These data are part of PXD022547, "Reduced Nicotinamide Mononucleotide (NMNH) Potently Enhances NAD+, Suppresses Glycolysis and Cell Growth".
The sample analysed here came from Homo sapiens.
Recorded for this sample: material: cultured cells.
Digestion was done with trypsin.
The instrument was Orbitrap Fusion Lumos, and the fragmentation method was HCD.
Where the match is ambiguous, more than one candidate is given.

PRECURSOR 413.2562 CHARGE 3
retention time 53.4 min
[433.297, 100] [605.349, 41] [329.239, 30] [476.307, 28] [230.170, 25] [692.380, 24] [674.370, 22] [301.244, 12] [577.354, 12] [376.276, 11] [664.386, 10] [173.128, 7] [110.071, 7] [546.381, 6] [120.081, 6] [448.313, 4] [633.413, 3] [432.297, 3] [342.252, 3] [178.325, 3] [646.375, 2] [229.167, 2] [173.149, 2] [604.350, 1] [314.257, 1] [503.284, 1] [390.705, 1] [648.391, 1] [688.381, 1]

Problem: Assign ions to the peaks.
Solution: 376.28 -> y(1) +K[+229.1629], 433.30 -> y(2) +G, 546.38 -> y(3) +I, 633.41 -> y(4) +S, 329.24 -> b(1) +[+229.1629]-V, 476.31 -> b(2) +F, 605.35 -> b(3) +E, 692.38 -> b(4) +S, 674.37 -> b(4)-H2O, 301.24 -> a(1), 448.31 -> a(2), 577.35 -> a(3), 664.39 -> a(4), 120.08 -> imm(F), 230.17 -> cleaved tag

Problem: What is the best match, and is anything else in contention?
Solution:
#1 [+229.1629]-VFESIGK[+229.1629]: 0.99